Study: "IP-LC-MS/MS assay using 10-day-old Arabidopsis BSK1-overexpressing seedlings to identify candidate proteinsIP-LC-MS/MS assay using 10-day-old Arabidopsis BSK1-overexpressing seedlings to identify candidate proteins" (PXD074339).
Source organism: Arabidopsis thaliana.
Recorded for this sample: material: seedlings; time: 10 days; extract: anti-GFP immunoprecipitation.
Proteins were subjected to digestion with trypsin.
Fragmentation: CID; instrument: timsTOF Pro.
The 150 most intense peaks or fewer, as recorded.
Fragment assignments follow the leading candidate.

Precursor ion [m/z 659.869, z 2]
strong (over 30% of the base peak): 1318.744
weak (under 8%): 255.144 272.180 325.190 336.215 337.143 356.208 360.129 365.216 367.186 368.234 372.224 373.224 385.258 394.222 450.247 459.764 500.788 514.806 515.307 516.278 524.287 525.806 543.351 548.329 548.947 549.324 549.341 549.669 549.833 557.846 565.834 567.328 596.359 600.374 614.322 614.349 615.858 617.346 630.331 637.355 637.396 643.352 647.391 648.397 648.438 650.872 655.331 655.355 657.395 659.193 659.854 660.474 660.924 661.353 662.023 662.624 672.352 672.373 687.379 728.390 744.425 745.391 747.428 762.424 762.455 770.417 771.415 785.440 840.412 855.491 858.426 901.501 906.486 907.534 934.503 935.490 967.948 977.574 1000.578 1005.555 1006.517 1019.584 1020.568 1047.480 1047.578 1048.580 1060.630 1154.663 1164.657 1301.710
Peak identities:
y3 +IPR 385.258
y4 +Y 548.329
y5 +V 647.391
y6 +D 762.424
y7^2 +R 459.764
b6 672.352
b7 +V 771.415
b9 +YI 1047.578
b9^2 524.287
y2-NH3 255.144
y3-NH3 368.234
y6-NH3 745.391
y7-NH3 901.501
y8-NH3^2 500.788
b6-NH3 655.331
p-H2O^2 650.872
b9 M+1 1048.580
Sequence: FGPVRDVYIPR
Estimated confidence: 0.60